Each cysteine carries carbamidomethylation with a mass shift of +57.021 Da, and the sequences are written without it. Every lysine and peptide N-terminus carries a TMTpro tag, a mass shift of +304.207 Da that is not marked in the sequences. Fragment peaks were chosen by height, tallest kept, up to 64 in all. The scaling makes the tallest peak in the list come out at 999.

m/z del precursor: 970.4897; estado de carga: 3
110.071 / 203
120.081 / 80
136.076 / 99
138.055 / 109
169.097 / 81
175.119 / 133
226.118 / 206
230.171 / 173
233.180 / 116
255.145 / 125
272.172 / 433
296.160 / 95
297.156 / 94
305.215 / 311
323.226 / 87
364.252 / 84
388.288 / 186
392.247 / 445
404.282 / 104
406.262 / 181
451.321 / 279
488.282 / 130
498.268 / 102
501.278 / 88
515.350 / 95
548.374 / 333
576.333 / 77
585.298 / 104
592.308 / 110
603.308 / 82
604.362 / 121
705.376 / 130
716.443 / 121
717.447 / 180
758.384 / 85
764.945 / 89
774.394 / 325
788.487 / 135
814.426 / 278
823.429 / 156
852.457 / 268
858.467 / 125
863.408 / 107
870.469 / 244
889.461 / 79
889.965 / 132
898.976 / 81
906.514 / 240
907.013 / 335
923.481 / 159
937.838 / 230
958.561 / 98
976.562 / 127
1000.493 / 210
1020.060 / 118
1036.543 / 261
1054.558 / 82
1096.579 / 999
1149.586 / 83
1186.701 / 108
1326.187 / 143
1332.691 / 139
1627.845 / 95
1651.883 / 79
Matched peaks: y(1) +R (175.119), y(2) +P (272.172), y(4) +PE (498.268), y(5) +S (585.298), y(8) +PAV (852.457), y(10) +PF (1096.579), y(11)^2+ +K (764.945), y(13)^2+ +PW (906.514), b(1) +S (392.247), b(3) +PS (576.333), b(4) +E (705.376), y(2)-17 (255.145), b(5)-98 (774.394), b(7)-98 (1000.493), b(10)-98^2+ (858.467), a(1) (364.252), prec-98^3+ (937.838), internal-PWK (716.443), imm. F (120.081), cleaved tag (305.215), y(13)^2+ isotope (907.013)
Possible peptides:
- SPSES[+79.9663]PEPWKPFPAVSPEPR, very likely
Precursor error: -6.3 ppm; Intensity explained: 46%; Cleavages seen: 11 of 19; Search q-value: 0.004; Species: Homo sapiens; Stretches of unproven order: P2-S3, S5-E7, P8-W9, P11-F12, P13-V15, P17-E18

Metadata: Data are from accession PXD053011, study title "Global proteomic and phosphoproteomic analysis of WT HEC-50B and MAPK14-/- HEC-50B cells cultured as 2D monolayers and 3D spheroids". The sample was prepared from Homo sapiens. Sample details: strain: HEC-50B; material: cells; time: 12 days culture; extract: phosphopeptides (Fe-NTA enrichment); mixed conditions: wild type and MAPK14 knockout, 2D monolayer and 3D spheroid; fraction: 2. enzyme=trypsin. MS/MS on Orbitrap Exploris 480, fragmentation by HCD.